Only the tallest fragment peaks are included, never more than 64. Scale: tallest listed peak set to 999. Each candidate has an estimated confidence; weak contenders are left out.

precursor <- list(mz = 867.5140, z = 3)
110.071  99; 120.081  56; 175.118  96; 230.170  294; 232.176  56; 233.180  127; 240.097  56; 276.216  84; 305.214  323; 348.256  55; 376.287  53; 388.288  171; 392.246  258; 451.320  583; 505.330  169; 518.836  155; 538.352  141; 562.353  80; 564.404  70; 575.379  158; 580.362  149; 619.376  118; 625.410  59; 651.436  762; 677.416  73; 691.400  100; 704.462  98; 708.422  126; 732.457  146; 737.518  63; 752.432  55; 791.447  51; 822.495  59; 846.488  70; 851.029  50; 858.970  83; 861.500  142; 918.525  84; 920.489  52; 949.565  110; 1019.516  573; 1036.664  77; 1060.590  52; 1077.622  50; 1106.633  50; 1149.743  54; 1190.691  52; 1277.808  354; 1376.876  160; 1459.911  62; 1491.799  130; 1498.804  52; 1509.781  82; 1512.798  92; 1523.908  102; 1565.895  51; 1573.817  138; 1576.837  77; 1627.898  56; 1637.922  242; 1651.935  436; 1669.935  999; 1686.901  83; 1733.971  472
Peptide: [+304.2071]-K[+304.2071]GLELQVM[+15.9949]QLQQEK[+304.2071] (firm)
Modified residues: a TMTpro tag on the N-terminus, a TMTpro tag on K1, oxidation on M8 and a TMTpro tag on K14 | Error: +0.5 ppm | Cleavages seen: 10 of 13 | Protein match: FYVE and coiled-coil domain-containing protein 1 (Fyco1, Q8VDC1) | Protein positions: 904-917 | Order not fixed by the main ion series: G2-E4, L10-Q11
Interpreted peaks: 305.214 is intact tag, 451.320 is y1, 518.836 is b4++, 562.353 is y2-H2O, 575.379 is b5++, 580.362 is y2, 691.400 is y3-NH3, 708.422 is y3, 737.518 is b1, 949.565 is y5, 1036.664 is b4, 1060.590 is y6-NH3, 1077.622 is y6, 1149.743 is b5, 1277.808 is b6, 1376.876 is b7, 1459.911 is b8-CH4SO, 1523.908 is b8

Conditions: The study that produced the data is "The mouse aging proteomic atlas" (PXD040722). Sample species: Mus musculus. Recorded for this sample: strain: C57BL/6J; genotype: wild type; mixed in run: ages 6, 15, 24 and 30 months. Cleaved with trypsin. The spectra were recorded on Orbitrap Fusion Lumos.